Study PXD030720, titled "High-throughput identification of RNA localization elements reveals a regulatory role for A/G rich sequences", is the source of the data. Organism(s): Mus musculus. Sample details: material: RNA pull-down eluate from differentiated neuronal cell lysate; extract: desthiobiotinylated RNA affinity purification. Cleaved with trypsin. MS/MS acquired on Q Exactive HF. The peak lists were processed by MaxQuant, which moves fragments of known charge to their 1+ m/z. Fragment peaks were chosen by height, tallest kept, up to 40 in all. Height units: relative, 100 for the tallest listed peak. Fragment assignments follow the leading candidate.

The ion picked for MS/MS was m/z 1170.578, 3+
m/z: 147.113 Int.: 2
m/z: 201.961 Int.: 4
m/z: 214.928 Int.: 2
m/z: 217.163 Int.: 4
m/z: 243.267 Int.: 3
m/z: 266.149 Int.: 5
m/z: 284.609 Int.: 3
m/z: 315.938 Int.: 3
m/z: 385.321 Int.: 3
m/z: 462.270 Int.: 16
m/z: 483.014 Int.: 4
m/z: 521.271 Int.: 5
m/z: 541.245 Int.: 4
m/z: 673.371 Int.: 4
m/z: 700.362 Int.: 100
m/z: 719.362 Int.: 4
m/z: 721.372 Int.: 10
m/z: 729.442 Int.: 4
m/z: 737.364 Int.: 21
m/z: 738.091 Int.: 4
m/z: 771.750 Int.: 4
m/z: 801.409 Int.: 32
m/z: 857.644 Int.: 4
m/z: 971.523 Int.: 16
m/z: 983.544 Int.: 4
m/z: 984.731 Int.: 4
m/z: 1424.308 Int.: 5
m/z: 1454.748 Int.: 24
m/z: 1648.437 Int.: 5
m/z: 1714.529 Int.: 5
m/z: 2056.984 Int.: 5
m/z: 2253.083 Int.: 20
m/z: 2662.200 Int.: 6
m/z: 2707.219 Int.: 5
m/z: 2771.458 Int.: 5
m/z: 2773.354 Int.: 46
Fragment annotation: y6 at 700.362, y7 +T at 801.409, y9 +GL at 971.523, y14 at 1454.748, y22 at 2253.083, y28 at 2773.354, b6 at 541.245, b8 +PV at 737.364, b8-CH4SO at 673.371, internal PPA at 266.149, internal PPAPV at 462.270, internal PPGTPA at 521.271
Proposed peptides:
* GAM[Oxidation]PPAPVPPGTPAPPGPATMM[Oxidation]PDGTLGLTPPTTER | very low, 30%
* GAM[Oxidation]PPAPVPPGTPAPPGPATM[Oxidation]MPDGTLGLTPPTTER | very low, 25%
Same sequence; the site is what is uncertain.